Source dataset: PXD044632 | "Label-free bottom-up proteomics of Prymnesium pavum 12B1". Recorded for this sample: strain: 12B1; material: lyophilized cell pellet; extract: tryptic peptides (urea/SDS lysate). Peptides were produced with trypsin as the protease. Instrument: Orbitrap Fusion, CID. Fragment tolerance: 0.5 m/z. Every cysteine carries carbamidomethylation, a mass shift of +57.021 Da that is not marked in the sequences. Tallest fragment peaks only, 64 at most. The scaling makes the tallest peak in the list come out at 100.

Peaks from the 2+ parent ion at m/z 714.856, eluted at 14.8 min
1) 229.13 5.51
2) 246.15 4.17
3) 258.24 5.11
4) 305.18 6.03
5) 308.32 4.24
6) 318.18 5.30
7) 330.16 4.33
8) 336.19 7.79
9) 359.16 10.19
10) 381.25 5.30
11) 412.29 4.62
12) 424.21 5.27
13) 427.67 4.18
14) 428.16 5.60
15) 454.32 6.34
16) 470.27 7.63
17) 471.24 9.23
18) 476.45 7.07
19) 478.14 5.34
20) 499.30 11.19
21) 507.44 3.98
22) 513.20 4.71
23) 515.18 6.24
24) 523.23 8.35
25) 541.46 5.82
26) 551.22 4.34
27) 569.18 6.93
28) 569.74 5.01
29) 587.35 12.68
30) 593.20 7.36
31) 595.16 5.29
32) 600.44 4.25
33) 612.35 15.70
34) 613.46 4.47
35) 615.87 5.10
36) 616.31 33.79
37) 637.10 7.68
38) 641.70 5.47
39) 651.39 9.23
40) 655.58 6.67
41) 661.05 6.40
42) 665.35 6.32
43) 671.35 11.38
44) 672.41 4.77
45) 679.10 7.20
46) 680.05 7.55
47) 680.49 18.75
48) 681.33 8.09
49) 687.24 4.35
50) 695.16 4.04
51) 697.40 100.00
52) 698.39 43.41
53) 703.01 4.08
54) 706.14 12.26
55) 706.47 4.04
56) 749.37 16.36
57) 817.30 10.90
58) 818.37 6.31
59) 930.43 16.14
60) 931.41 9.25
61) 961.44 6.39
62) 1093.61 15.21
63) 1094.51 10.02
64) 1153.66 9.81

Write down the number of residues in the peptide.
12 residues in total.

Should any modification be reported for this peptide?
No.

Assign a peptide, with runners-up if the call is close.
VVHYLHSSTEEK
Posterior probability: 99%

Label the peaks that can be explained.
680.49: y6
749.37: b6
930.43: y8
612.35: b5
1093.61: y9
706.14: p-H2O++
499.30: b4
817.30: y7
1094.51: y9 M+1
1153.66: b10
931.41: y8 M+1
471.24: a4
681.33: y6 M+1
336.19: b3
593.20: y5
665.35: y11++
318.18: b3-H2O
258.24: y2-H2O
615.87: y10++
613.46: b5 M+1
308.32: a3

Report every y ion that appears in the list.
y5, y6, y7, y8, y9, y10 and y11.